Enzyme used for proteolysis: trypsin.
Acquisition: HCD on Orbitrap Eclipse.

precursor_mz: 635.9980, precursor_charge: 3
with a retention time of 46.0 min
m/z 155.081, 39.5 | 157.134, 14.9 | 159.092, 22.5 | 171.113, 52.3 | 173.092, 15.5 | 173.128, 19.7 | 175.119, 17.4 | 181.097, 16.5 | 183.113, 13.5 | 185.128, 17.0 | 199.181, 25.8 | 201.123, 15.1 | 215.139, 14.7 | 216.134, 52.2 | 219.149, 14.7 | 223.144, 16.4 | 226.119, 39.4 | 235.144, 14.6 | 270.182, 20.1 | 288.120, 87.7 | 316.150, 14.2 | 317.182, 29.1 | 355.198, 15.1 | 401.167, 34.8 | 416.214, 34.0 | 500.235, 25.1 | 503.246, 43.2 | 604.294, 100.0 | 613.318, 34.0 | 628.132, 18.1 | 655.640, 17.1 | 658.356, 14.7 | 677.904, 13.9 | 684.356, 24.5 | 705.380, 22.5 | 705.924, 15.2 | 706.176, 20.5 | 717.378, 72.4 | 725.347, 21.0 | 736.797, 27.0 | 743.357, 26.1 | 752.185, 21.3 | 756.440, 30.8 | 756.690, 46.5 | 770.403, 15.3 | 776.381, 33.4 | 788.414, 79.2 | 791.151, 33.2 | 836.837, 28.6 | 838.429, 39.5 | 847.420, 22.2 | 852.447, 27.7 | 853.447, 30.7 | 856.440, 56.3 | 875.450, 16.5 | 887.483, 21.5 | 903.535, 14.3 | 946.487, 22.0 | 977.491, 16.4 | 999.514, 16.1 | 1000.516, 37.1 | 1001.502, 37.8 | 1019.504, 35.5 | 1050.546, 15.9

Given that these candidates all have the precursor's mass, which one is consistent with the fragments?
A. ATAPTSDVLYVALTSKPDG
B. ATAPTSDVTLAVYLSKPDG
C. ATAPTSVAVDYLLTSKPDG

ATAPTSDVLYVALTSKPDG, choice A. Counting the matched b and y ions gives 12 for A, 5 for B and 6 for C.

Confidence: almost certain
Ion assignments: 155.081 [b2-H2O+], 157.134 [int. AL-CO], 171.113 [int. VA], 173.092 [b2+], 185.128 [int. AL], 215.139 [int. LT], 216.134 [a3+], 226.119 [b3-H2O+], 288.120 [y3+], 317.182 [int. TSK], 401.167 [int. PTSD], 416.214 [y4+], 500.235 [int. PTSDV], 503.246 [y5+], 604.294 [y6+], 613.318 [int. PTSDVL], 717.378 [y7+], 725.347 [b8-H2O+], 743.357 [b8+], 770.403 [y8-H2O+], 788.414 [y8+], 838.429 [b9-H2O+], 856.440 [b9+], 887.483 [y9+], 1001.502 [b10-H2O+], 1019.504 [b10+], 1050.546 [y10+]